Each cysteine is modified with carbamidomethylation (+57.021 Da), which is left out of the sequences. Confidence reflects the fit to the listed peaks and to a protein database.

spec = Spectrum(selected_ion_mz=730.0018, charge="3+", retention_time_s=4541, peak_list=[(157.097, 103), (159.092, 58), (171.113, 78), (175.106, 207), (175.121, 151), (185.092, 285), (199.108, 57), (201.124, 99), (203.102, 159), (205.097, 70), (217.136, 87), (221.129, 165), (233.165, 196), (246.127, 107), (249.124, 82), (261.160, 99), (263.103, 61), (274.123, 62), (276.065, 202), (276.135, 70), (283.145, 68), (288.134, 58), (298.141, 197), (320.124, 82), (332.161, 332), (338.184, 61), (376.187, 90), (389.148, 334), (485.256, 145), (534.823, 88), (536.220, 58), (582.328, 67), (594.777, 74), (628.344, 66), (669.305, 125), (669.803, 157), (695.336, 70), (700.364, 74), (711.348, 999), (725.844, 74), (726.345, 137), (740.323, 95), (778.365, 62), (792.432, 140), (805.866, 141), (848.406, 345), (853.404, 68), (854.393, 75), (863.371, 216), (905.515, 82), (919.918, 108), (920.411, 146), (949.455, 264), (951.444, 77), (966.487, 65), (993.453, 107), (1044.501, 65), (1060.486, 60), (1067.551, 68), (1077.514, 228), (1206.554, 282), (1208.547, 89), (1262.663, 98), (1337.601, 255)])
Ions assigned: [(175.121, "y(1)"), (338.184, "y(2)"), (485.256, "y(3)"), (711.348, "y(5)"), (848.406, "y(6)"), (949.455, "y(7)"), (1077.514, "y(8)"), (1206.554, "y(9)"), (1337.601, "y(10)"), (669.305, "y(10)²⁺"), (725.844, "y(11)²⁺"), (805.866, "y(12)²⁺"), (863.371, "y(13)²⁺"), (919.918, "y(14)²⁺"), (993.453, "y(15)²⁺"), (203.102, "b(2)"), (1060.486, "y(8)-NH3"), (594.777, "y(9)-H2O²⁺"), (185.092, "b(2)-H2O"), (332.161, "b(3)-H2O"), (175.106, "a(2)"), (221.129, "int(TF-CO)"), (233.165, "int(FL-CO)"), (246.127, "int(CL-CO)"), (249.124, "int(TF)"), (261.160, "int(FL)"), (274.123, "int(CL)"), (276.065, "int(DC)"), (376.187, "int(FLD)"), (389.148, "int(LDC)"), (536.220, "int(FLDC)"), (669.803, "y(10)²⁺ 13C"), (920.411, "y(14)²⁺ 13C")]
Putative IDs: {"TTFLDCLMEQTHPEFYR": "very strong"}
Theoretical neutral mass: 2186.9765 Da | Explained intensity: 71% | Measured neutral mass: 2186.984 Da

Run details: Protease used: trypsin. Fragmented using HCD.